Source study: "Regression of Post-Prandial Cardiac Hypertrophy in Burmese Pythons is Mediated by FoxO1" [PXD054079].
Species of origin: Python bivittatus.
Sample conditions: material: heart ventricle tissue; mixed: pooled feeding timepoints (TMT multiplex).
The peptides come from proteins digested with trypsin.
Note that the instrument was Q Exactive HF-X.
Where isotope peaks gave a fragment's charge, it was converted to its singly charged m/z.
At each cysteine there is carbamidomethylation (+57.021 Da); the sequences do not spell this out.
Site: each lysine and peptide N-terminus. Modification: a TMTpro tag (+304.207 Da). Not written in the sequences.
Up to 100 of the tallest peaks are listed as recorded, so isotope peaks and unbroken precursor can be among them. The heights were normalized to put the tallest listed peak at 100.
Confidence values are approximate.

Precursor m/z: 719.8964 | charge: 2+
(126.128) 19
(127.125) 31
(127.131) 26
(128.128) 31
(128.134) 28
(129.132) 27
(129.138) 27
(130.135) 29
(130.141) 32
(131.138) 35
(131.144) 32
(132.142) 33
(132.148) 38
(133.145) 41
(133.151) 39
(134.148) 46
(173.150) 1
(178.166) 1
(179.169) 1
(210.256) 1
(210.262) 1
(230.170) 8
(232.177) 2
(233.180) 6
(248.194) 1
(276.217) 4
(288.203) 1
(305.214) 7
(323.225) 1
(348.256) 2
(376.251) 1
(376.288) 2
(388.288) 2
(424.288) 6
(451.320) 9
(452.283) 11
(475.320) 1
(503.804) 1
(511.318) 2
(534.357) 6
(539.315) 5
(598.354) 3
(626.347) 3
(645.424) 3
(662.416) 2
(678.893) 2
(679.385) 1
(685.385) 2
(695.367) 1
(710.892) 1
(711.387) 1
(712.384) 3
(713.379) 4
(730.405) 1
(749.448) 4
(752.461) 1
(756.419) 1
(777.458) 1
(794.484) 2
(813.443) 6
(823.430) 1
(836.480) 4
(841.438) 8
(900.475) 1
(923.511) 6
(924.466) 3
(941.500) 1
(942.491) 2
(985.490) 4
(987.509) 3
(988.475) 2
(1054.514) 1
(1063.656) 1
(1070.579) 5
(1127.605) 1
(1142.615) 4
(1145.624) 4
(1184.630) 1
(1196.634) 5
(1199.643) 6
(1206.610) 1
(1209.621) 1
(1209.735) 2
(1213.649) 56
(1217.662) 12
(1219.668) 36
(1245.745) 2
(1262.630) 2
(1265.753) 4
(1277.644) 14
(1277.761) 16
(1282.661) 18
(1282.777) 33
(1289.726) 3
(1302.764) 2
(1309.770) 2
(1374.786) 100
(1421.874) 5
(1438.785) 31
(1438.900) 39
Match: FSSSQM[Oxidation]K
ID confidence: fairly high
Competing matches: none
Modifications: oxidation on M6
Theoretical neutral mass: 1437.7783 Da
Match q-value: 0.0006
From protein: Tyrosine--tRNA ligase (YARS, A0A9F2WKI5)
Protein positions: 328-334
Species: Python bivittatus
Order not shown by the fragments: none
Labelled peaks:
126.128	reporter ion
127.125	reporter ion
127.131	reporter ion
128.128	reporter ion
128.134	reporter ion
129.132	reporter ion
129.138	reporter ion
130.135	reporter ion
130.141	reporter ion
131.138	reporter ion
131.144	reporter ion
132.142	reporter ion
132.148	reporter ion
133.145	reporter ion
133.151	reporter ion
134.148	reporter ion
305.214	whole tag
424.288	a1
451.320	y1
452.283	b1
511.318	a2
534.357	y2-CH4SO
539.315	b2
598.354	y2
626.347	b3
662.416	y3-CH4SO
685.385	a4
695.367	b4-H2O
710.892	precursor-H2O²⁺
711.387	precursor-NH3²⁺
713.379	b4
749.448	y4-CH4SO
813.443	y4
823.430	b5-H2O
836.480	y5-CH4SO
841.438	b5
900.475	y5
923.511	y6-CH4SO
924.466	b6-CH4SO
987.509	y6
988.475	b6
1438.785	precursor